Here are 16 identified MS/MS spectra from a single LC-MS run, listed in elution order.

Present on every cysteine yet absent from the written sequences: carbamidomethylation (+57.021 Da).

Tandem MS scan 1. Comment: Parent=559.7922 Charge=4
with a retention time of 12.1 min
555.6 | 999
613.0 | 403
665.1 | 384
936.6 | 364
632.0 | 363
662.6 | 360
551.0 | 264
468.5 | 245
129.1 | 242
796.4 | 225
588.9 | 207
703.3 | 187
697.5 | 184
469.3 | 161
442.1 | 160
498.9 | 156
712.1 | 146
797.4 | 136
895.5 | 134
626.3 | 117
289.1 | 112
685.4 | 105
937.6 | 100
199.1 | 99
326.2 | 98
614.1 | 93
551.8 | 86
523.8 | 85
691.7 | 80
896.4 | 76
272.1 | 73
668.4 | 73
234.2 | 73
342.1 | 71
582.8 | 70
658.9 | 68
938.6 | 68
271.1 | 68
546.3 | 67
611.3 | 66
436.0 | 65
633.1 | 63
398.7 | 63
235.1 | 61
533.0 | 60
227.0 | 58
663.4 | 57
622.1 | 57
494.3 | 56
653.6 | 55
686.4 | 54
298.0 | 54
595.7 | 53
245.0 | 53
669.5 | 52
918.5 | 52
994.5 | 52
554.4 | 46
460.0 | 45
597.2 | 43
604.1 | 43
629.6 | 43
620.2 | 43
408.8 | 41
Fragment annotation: 234.2 y2 +SK, 936.6 y9, 533.0 y10^2 +K, 613.0 y11^2 +C, 662.6 y12^2 +V, 442.1 y12^3, 712.1 y13^2 +V, 588.9 y16^3 +RGQ, 632.0 y17^3 +E, 665.1 y18^3 +V, 245.0 b2 +ED, 129.1 y1-18, 918.5 y9-18, 523.8 y10-18^2, 227.0 b2-18, 326.2 b3-18, 611.3 b5-18, 796.4 b7-18, 895.5 b8-18, 994.5 b9-18, 555.6 prec-18^4, 797.4 b7-18 isotope, 937.6 y9 isotope
Interpretation: EDVERGQVVCKPGSVKPHSK - 99%
Modified residues: only the fixed ones
Elemental formula: C94H158N30O31S
Precursor mass error: -1.5 ppm
Residues the ladder does not order: E1-D2, R5-Q7, P12-H18, S19-K20

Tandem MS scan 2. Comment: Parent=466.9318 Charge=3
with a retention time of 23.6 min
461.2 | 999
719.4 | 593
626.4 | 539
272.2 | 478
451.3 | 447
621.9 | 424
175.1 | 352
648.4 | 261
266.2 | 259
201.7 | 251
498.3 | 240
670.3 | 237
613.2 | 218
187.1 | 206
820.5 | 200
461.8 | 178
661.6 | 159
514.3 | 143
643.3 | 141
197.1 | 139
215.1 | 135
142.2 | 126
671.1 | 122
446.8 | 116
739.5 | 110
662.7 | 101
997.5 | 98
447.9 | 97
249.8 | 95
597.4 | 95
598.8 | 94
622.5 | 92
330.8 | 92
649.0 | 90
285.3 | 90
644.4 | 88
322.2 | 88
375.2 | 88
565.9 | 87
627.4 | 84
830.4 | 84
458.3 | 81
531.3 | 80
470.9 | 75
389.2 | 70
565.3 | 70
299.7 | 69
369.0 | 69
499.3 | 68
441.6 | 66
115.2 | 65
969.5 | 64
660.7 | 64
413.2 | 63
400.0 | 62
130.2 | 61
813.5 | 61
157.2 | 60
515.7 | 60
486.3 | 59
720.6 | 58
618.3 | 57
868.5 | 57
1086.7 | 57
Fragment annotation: 175.1 y1 +R, 201.7 y3^2 +AR, 531.3 y4 +E, 266.2 y4^2, 330.8 y5^2 +E, 830.4 y7 +GL, 451.3 y8^2 +A, 515.7 y9^2 +E, 565.3 y10^2 +V, 621.9 y11^2 +L, 498.3 b4, 249.8 b4^2, 285.3 b5^2 +A, 626.4 b6 +G, 739.5 b7 +L, 868.5 b8 +E, 997.5 b9 +E, 514.3 y4-17, 643.3 y5-17, 813.5 y7-17, 461.2 prec-18^3, 627.4 b6 isotope
Interpretation: RLVEAGLEEARR - 99%
Modified residues: none
Elemental formula: C58H103N21O19
Precursor mass error: -0.2 ppm
From protein: ATP-dependent zinc metalloprotease FtsH (ftsH, A0A1S1P8X0)
Residues the ladder does not order: A10-R11

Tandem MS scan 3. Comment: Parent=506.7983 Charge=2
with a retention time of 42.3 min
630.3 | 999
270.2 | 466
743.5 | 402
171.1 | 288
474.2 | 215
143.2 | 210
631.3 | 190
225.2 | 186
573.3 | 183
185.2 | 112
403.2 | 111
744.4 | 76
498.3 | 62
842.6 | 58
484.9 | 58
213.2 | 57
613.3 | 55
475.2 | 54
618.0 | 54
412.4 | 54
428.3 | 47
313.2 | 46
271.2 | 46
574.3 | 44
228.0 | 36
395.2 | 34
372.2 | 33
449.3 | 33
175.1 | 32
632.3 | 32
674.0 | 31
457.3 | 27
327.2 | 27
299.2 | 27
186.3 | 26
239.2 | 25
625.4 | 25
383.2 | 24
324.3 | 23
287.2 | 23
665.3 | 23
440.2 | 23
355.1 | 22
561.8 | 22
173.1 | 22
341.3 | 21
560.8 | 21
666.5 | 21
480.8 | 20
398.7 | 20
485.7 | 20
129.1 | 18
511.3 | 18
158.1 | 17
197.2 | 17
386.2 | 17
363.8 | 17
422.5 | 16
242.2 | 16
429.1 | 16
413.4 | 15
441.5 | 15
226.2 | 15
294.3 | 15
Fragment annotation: 175.1 y1 +R, 403.2 y3 +NN, 474.2 y4 +A, 573.3 y5 +V, 287.2 y5^2, 630.3 y6 +G, 743.5 y7 +L, 372.2 y7^2, 842.6 y8 +V, 171.1 b2 +GL, 270.2 b3 +V, 383.2 b4 +L, 457.3 y4-17, 613.3 y6-17, 143.2 a2, 242.2 a3, 475.2 y4 isotope, 574.3 y5 isotope, 631.3 y6 isotope, 744.4 y7 isotope
Interpretation: GLVLGVANNR - 99%
Modified residues: none
Elemental formula: C43H77N15O13
Precursor mass error: -0.5 ppm
From protein: Enoyl-[acyl-carrier-protein] reductase [NADH] (Mchl_4661, B7KQ42)
Residues the ladder does not order: G1-L2

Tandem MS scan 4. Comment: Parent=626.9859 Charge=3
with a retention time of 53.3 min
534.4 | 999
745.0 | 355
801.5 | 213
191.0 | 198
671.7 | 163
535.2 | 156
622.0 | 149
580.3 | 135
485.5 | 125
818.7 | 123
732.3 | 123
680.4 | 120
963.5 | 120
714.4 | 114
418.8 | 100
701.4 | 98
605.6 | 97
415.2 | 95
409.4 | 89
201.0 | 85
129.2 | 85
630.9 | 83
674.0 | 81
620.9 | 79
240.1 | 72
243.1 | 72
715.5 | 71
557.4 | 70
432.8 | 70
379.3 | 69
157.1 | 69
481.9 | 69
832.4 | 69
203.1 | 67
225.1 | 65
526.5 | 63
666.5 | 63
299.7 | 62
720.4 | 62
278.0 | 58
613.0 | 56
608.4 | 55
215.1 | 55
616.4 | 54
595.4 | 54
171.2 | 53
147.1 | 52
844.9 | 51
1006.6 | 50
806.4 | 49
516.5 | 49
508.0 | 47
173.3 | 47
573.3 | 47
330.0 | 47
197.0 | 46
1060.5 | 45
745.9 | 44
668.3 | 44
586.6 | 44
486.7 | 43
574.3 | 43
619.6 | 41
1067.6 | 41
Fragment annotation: 191.0 y2 +DG, 278.0 y3 +S, 720.4 y7, 171.2 b2 +GL, 432.8 b8^2, 963.5 b9 +V, 1060.5 b10 +P, 580.3 b11^2 +V, 630.9 b12^2 +T, 680.4 b13^2 +V, 745.0 b14^2 +E, 801.5 b15^2 +L, 844.9 b16^2 +S, 595.4 b6-17, 622.0 b12-18^2
Interpretation: GLEKPSDHVPVTVELSDG - 99%
Modified residues: none
Elemental formula: C81H131N21O30
Precursor mass error: -0.6 ppm
Residues the ladder does not order: G1-L2, E3-H8, D17-G18

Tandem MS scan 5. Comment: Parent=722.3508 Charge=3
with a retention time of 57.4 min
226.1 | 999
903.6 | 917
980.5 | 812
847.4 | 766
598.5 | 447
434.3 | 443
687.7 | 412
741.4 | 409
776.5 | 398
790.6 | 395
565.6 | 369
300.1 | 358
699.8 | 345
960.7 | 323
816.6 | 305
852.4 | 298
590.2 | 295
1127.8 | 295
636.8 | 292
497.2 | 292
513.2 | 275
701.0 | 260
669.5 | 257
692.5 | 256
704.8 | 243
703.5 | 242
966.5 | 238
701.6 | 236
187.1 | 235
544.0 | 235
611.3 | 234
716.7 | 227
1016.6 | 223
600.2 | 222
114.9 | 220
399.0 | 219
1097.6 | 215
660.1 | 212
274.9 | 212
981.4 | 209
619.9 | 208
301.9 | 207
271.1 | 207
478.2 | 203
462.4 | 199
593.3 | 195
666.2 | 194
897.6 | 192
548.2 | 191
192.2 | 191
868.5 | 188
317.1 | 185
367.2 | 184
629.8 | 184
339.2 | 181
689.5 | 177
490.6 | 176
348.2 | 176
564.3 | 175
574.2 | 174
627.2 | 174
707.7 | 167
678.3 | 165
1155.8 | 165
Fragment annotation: 434.3 y4, 689.5 y7 +VGV, 776.5 y8 +S, 847.4 y9 +A, 960.7 y10 +I, 593.3 y12^2 +PQ, 692.5 b6, 852.4 b7 +C, 980.5 b8 +Q, 660.1 b11^2 +PQI, 716.7 prec-18^3, 981.4 b8 isotope
Interpretation: IPGCTYCQPQIASVGVTEGK - 90%
Modified residues: only the fixed ones
Elemental formula: C92H149N25O31S2
Precursor mass error: +0.6 ppm
Residues the ladder does not order: I1-Y6, P9-Q10, V14-V16, T17-K20

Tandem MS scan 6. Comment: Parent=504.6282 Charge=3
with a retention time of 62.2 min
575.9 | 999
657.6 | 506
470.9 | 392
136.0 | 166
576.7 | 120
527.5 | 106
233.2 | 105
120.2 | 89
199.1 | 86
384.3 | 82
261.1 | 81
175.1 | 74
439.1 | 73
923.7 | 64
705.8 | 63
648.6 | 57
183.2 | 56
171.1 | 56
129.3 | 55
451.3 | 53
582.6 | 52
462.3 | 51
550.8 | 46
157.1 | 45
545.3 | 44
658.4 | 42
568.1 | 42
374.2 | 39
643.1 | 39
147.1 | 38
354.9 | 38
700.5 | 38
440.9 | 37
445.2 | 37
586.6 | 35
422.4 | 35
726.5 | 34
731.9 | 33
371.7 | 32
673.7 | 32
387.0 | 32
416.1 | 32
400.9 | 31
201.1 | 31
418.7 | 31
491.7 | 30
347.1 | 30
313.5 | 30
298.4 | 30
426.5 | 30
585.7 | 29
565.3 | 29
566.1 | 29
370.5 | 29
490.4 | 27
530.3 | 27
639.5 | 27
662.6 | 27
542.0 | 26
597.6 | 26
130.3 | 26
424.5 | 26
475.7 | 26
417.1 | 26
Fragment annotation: 175.1 y1 +R, 422.4 y8^2, 575.9 y11^2 +PLP, 384.3 y11^3, 657.6 y12^2 +Y, 199.1 b2 +TP, 171.1 a2, 470.9 y9^2 or b9^2, 527.5 y10^2 or b10^2, 136.0 Imm-Y
Interpretation: TPYPLPLASLAGRR - 99%
Modified residues: none
Elemental formula: C69H114N20O18
Precursor mass error: +0.5 ppm
Residues the ladder does not order: T1-P2, P4-P6, L7-R13

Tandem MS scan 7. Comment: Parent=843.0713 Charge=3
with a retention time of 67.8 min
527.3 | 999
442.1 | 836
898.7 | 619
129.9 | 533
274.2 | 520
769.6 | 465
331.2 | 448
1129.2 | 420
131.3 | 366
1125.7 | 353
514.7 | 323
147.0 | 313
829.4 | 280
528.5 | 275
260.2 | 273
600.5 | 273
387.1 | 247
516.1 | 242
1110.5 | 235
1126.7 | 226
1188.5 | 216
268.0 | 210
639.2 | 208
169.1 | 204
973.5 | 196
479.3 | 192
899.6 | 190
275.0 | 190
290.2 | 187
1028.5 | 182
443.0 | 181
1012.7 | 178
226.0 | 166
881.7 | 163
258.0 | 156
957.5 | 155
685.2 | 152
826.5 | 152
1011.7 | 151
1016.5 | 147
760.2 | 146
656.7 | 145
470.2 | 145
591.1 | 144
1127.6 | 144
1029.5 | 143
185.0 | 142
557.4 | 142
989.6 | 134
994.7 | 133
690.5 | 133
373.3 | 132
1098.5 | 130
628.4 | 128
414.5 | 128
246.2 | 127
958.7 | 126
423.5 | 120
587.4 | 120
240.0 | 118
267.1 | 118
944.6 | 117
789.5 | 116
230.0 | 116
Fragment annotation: 147.0 y1 +K, 260.2 y2 +I, 331.2 y3 +A, 527.3 y5 +PV, 769.6 y7 +NQ, 898.7 y8 +E, 1011.7 y9 +L, 1125.7 y10 +N, 274.2 b2 +IC, 442.1 b4 +PA, 957.5 b8, 1028.5 b9 +A, 1188.5 b10 +C, 246.2 a2, 443.0 b4 isotope, 528.5 y5 isotope, 899.6 y8 isotope, 1029.5 b9 isotope, 1126.7 y10 isotope
Interpretation: ICPAPCEEACTLNLENQPVAIK - 99%
Modified residues: only the fixed ones
Elemental formula: C106H175N29O36S3
Precursor mass error: +0.2 ppm
Residues the ladder does not order: I1-C2, P3-A4, P5-E8, T11-L12, N16-Q17, P18-V19

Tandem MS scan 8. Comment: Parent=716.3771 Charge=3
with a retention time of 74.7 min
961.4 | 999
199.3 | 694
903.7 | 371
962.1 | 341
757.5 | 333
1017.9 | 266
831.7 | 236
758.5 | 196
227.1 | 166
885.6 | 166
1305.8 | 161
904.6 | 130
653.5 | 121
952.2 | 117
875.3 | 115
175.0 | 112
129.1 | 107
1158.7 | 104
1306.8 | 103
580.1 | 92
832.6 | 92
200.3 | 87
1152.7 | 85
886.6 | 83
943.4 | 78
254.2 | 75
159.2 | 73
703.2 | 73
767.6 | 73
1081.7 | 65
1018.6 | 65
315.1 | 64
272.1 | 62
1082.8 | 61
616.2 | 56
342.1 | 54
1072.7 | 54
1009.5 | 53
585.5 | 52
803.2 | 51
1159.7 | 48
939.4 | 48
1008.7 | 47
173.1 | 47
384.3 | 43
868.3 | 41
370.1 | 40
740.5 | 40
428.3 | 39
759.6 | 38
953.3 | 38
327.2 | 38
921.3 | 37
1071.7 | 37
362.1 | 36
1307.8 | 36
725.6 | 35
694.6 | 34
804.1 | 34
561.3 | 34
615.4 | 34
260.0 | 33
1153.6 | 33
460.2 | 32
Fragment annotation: 175.0 y1 +R, 460.2 y4 +AVD, 561.3 y5 +T, 757.5 y7 +PV, 885.6 y8 +K, 1071.7 y9 +W, 1158.7 y10 +S, 580.1 y10^2, 1305.8 y11 +F, 653.5 y11^2, 703.2 y12^2 +V, 767.6 y13^2 +E, 803.2 y14^2 +A, 831.7 y15^2 +G, 875.3 y16^2 +S, 903.7 y17^2 +G, 961.4 y18^2 +D, 1017.9 y19^2 +L, 227.1 b2 +IL, 740.5 y7-17, 952.2 y18-18^2, 199.3 a2, 159.2 Imm-W, 758.5 y7 isotope, 886.6 y8 isotope, 1159.7 y10 isotope, 1306.8 y11 isotope
Interpretation: ILDGSGAEVFSWKPVTAVDR - 99%
Modified residues: none
Elemental formula: C97H151N25O30
Precursor mass error: +1.7 ppm
Residues the ladder does not order: P14-V15, A17-D19

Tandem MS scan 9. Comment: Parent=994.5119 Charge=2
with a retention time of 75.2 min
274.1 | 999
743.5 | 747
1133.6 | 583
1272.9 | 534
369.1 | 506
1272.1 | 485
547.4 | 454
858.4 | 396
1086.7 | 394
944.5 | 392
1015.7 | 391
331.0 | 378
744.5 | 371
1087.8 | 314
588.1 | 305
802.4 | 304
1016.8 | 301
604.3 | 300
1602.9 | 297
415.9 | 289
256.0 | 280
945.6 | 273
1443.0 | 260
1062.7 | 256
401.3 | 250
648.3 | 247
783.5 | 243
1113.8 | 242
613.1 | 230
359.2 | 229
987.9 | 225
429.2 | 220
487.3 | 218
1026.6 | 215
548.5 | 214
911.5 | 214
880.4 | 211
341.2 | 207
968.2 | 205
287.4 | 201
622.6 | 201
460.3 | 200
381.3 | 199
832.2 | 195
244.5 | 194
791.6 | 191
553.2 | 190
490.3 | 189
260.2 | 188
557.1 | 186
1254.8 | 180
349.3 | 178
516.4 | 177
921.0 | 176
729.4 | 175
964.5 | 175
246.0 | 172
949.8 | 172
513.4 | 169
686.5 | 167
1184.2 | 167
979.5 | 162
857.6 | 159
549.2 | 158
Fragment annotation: 260.2 y2 +IK, 460.3 y4 +TV, 547.4 y5 +S, 743.5 y7 +PV, 857.6 y8 +N, 944.5 y9 +S, 1015.7 y10 +A, 1086.7 y11 +A, 858.4 y17^2, 274.1 b3 +DAS, 604.3 b6 +ICG, 1254.8 y13-17, 1026.6 b11-18, 359.2 a4 or y3, 548.5 y5 isotope, 744.5 y7 isotope, 945.6 y9 isotope, 1016.8 y10 isotope, 1087.8 y11 isotope
Interpretation: DASICGLGQAASNPVSTVIK - 99%
Modified residues: only the fixed ones
Elemental formula: C83H142N24O30S
Precursor mass error: +2.4 ppm
Residues the ladder does not order: D1-S3, I4-G6, L7-Q9, P14-V15, T17-V18, I19-K20

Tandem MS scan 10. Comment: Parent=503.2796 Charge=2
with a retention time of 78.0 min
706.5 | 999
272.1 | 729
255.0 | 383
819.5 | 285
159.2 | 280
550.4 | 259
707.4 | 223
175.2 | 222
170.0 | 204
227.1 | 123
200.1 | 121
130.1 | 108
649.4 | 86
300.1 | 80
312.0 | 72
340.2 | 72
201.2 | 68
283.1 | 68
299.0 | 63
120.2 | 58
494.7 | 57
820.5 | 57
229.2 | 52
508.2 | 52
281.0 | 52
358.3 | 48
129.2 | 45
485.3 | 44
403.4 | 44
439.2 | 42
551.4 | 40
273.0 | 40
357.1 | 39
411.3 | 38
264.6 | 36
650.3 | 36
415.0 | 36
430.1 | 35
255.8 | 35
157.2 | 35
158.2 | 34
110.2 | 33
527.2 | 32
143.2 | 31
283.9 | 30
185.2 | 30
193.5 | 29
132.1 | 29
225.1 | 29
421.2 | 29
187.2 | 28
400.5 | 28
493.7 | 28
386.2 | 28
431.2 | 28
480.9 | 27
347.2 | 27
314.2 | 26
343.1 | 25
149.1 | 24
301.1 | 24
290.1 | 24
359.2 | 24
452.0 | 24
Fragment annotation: 175.2 y1 +R, 290.1 y2 +D, 403.4 y3 +L, 550.4 y4 +F, 649.4 y5 +V, 706.5 y6 +G, 819.5 y7 +L, 300.1 b2 +WL, 357.1 b3 +G, 272.1 a2, 120.2 Imm-F, 551.4 y4 isotope, 650.3 y5 isotope, 707.4 y6 isotope, 820.5 y7 isotope
Interpretation: WLGVFLDR - 99%
Modified residues: none
Elemental formula: C49H72N12O11
Precursor mass error: +0.3 ppm
From protein: Glutamine-dependent NAD(+) synthetase (nadE, A0AAX3WF61)
Residues the ladder does not order: none

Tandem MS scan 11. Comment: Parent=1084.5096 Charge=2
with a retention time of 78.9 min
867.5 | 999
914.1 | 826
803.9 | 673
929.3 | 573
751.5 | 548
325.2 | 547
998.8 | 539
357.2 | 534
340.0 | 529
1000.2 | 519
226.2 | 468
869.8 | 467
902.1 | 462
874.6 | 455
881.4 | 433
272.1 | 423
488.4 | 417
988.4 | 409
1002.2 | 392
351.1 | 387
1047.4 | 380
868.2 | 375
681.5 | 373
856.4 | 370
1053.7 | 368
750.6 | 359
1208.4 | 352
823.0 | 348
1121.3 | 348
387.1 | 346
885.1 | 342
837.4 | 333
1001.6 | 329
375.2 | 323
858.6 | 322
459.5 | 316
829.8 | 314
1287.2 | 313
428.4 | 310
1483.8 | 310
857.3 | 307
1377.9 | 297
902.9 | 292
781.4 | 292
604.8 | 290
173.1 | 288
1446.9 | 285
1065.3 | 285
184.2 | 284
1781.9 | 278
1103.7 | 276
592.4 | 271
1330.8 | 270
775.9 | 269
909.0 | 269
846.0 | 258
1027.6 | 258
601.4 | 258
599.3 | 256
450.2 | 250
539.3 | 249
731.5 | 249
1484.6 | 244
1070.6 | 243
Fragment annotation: 387.1 y3 +PDR, 488.4 y4 +T, 750.6 y6 +FD, 1483.8 y13, 272.1 b3 +EAA, 1781.9 b17, 184.2 b2-17, 539.3 b6-17, 867.5 b9-18, 173.1 a2, 1484.6 y13 isotope
Interpretation: EAAVQGEAELASVYFDTPDR - 90%
Modified residues: none
Elemental formula: C94H142N24O35
Precursor mass error: -1.1 ppm
From protein: Inorganic triphosphatase (TK0001_2676, A0A2N9APL6)
Residues the ladder does not order: E1-A3, V4-E7, A8-Y14, F15-D16, P18-R20

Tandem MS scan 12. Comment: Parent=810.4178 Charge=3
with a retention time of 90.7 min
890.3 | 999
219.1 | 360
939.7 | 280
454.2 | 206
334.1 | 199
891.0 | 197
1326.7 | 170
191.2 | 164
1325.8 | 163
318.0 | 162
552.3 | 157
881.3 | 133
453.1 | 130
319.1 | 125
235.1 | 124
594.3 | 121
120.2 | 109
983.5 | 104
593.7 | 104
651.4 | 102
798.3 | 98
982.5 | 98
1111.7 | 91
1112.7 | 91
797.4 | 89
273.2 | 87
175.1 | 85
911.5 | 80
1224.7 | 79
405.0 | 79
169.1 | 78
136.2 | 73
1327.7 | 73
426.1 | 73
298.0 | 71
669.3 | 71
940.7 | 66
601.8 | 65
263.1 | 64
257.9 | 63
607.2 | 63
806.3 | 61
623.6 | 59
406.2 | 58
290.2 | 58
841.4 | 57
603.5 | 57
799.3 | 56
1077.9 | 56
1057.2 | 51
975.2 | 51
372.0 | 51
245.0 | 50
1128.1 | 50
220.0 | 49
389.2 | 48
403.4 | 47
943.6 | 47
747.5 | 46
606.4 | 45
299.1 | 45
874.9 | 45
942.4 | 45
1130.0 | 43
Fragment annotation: 175.1 y1 +R, 403.4 y3 +ID, 669.3 y5 +EH, 798.3 y6 +E, 911.5 y7 +L, 982.5 y8 +A, 1111.7 y9 +E, 1224.7 y10 +L, 1325.8 y11 +T, 841.4 y15^2, 890.3 y16^2 +P, 593.7 y16^3, 939.7 y17^2 +V, 975.2 y18^2 +A, 219.1 b2 +FA, 318.0 b3 +V, 552.3 b5 +YA, 603.5 b12^2, 1128.1 b21^2, 273.2 y2-17, 594.3 b12-18^2, 191.2 a2, 651.4 b6 or y5-18, 797.4 y14-17^2 or y14-18^2, 120.2 Imm-F, 136.2 Imm-Y, 799.3 y6 isotope, 1326.7 y11 isotope
Interpretation: FAVYAVPAEGVTLEALEEHIDR - 99%
Modified residues: none
Elemental formula: C110H169N27O35
Precursor mass error: +1.7 ppm
Residues the ladder does not order: F1-A2, A8-V11, E18-H19, I20-D21

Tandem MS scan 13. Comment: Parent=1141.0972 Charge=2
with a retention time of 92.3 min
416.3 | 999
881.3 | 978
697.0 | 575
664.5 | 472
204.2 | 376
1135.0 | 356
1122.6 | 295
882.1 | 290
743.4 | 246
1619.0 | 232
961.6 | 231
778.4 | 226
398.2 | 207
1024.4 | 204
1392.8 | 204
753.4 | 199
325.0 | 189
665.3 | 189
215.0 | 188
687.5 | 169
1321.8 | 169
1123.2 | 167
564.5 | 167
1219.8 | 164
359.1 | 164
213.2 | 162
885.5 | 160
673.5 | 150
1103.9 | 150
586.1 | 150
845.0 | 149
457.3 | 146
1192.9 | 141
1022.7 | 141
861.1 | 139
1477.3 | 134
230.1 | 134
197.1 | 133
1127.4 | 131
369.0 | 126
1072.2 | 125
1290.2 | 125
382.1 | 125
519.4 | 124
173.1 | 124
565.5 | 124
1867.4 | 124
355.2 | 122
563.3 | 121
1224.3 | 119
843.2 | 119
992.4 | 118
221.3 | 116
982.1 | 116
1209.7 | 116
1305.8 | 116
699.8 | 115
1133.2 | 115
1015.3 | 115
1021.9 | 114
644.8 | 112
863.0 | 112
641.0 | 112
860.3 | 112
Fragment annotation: 204.2 y2 +GK, 416.3 y4 +PD, 563.3 y5 +F, 664.5 y6 +T, 961.6 y9 +ALI, 881.3 y16^2, 982.1 b17^2, 398.2 y4-18, 215.0 a2, 860.3 b15^2 or a7, 665.3 y6 isotope
Interpretation: IEYDPNRTAFIALITFPDGK - 90%
Modified residues: none
Elemental formula: C106H161N25O31
Precursor mass error: +0.4 ppm
From protein: Large ribosomal subunit protein uL2 (rplB, A9W4Q4)
Residues the ladder does not order: I1-D4, P5-I11, A12-I14, G19-K20

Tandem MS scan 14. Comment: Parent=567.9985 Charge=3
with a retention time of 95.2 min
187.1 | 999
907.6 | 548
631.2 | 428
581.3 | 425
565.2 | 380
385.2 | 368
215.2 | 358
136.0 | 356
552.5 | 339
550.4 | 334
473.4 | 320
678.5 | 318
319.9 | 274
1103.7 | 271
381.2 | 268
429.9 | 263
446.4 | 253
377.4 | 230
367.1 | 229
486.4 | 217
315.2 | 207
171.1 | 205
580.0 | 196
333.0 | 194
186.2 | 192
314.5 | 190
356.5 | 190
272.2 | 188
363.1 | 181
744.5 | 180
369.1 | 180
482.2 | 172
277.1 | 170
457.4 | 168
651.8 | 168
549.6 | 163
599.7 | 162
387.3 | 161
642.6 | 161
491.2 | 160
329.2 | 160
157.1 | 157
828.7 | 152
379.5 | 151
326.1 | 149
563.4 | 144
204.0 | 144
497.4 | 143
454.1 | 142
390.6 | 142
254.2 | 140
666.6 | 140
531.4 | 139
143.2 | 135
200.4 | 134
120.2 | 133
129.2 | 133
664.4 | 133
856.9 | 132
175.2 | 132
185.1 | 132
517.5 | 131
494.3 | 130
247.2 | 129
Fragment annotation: 204.0 y2 +GK, 333.0 y3 +E, 446.4 y4 +L, 517.5 y5 +A, 631.2 y6 +N, 907.6 y8 +YL, 1103.7 y10 +PV, 552.5 y10^2, 215.2 b2 +TL, 385.2 b4 +VA, 486.4 b5 +T, 129.2 y1-18, 186.2 y2-18, 315.2 y3-18, 581.3 b6-18, 678.5 b7-18, 187.1 a2, 744.5 y7 or y14^2, 136.0 Imm-Y
Interpretation: TLVATLPVYLNALEGK - 99%
Modified residues: none
Elemental formula: C79H132N18O23
Precursor mass error: +1.4 ppm
From protein: Protein translocase subunit SecA (secA, B7KUB4)
Residues the ladder does not order: T1-L2, V3-A4, P7-V8, Y9-L10, G15-K16

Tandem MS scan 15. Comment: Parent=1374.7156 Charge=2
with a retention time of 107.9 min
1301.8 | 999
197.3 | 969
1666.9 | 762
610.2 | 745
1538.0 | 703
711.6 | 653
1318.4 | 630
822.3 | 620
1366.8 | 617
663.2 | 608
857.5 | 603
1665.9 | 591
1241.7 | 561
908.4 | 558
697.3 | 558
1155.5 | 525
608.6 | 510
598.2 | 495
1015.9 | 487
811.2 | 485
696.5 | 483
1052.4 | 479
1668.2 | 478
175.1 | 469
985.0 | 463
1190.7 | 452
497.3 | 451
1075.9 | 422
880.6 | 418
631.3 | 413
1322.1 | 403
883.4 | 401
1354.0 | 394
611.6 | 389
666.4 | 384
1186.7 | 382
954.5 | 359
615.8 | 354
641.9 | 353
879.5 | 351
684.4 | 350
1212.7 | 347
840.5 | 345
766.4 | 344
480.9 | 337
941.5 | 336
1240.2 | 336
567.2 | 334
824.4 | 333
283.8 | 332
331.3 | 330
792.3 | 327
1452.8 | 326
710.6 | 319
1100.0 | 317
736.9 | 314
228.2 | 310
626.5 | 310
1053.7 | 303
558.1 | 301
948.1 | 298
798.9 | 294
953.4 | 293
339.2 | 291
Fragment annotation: 175.1 y1 +R, 696.5 y6, 811.2 y7 +D, 1052.4 y9 +LQ, 1538.0 y14, 1665.9 y16 +GA, 857.5 b8, 953.4 b9-17, 1666.9 y16 isotope
Interpretation: QLAANETEIIGAGTVEVLQDGFGFLR - 90%
Modified residues: none
Elemental formula: C122H194N32O40
Precursor mass error: +1.3 ppm
From protein: Transcription termination factor Rho (rho, A0A2N9AUW6)
Residues the ladder does not order: Q1-E8, G11-A12, G13-V17, L18-Q19, G21-L25

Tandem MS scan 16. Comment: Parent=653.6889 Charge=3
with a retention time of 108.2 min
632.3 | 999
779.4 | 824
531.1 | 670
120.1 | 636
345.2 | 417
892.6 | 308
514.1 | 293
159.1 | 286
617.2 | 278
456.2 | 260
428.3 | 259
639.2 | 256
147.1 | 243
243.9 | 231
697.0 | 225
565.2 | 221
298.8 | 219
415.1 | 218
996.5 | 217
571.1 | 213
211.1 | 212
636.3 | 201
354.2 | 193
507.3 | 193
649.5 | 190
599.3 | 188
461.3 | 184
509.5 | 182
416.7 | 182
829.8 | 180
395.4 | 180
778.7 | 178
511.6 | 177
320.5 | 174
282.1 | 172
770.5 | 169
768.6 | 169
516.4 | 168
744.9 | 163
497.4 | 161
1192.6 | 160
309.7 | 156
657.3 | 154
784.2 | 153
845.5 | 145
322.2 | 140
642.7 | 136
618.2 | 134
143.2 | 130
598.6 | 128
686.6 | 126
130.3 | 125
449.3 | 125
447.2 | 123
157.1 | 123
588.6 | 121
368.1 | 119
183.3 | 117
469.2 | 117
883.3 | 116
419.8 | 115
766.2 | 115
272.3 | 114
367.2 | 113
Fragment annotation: 345.2 y3 +GLR, 531.1 y5 +GE, 632.3 y6 +T, 779.4 y7 +F, 892.6 y8 +L, 1192.6 y11 +GGW, 282.1 b3 +ALP, 395.4 b4 +L, 456.2 y4-18, 636.3 b7-18, 157.1 a2 or y1-18, 120.1 Imm-F, 159.1 Imm-W
Interpretation: ALPLMAGIGGWLFTGEGLR - 90%
Modified residues: none
Elemental formula: C91H143N23O23S
Precursor mass error: +0.0 ppm
Residues the ladder does not order: A1-P3, M5-I8, G9-W11, G15-E16, G17-R19

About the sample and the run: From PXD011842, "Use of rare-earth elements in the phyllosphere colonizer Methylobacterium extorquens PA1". The analysed material came from Methylorubrum extorquens PA1. Conditions of this sample: strain: PA1; material: bacterial cells. The sample was digested using trypsin. Run on Orbitrap Fusion, fragmented with HCD. Low-resolution MS/MS; allow 0.5 m/z on fragment masses.